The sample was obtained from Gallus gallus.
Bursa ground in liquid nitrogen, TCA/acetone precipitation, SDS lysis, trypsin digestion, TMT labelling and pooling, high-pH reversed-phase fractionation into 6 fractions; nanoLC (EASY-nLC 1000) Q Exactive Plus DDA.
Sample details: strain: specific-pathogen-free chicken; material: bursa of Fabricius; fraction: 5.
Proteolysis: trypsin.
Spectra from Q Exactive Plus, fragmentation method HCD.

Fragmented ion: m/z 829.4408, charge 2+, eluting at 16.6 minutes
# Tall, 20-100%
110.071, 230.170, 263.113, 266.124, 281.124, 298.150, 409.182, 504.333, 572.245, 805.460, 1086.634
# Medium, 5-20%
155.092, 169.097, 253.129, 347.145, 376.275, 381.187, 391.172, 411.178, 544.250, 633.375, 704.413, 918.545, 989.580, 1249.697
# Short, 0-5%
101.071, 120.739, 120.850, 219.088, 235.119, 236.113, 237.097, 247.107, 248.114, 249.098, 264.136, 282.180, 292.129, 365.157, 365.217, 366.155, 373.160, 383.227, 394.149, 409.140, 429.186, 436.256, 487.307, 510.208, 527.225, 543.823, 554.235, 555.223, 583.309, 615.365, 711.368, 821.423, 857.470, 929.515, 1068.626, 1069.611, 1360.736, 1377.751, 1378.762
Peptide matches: {"(+42.01)-THQYPALTAEQK(+229.16)": "high, 99%"}
Elemental formula: C71[13C]4H117N18[15N]O23 | Theoretical neutral mass: 1656.8674 Da | Precursor error: -0.2 ppm | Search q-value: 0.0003 | Source protein: Fructose-bisphosphate aldolase (ALDOC, A0A8V1AIR0) | Organism: Gallus gallus
Peak labels:
376.275 → y1
504.333 → y2
633.375 → y3
704.413 → y4
805.460 → y5
918.545 → y6
989.580 → y7
1086.634 → y8
543.823 → y8^2
1249.697 → y9
1377.751 → y10
281.124 → b2
409.182 → b3
572.245 → b4
487.307 → y2-NH3
615.365 → y3-H2O
1068.626 → y8-H2O
1069.611 → y8-NH3
1360.736 → y10-NH3
263.113 → b2-H2O
391.172 → b3-H2O
554.235 → b4-H2O
555.223 → b4-NH3
253.129 → a2
381.187 → a3
544.250 → a4
169.097 → internal-PA
264.136 → internal-QY-CO
266.124 → internal-HQ
282.180 → internal-PAL
292.129 → internal-QY
383.227 → internal-PALT
429.186 → internal-HQY
583.309 → internal-PALTAE
101.071 → imm(Q)
110.071 → imm(H)
230.170 → whole tag
1378.762 → y10 isotope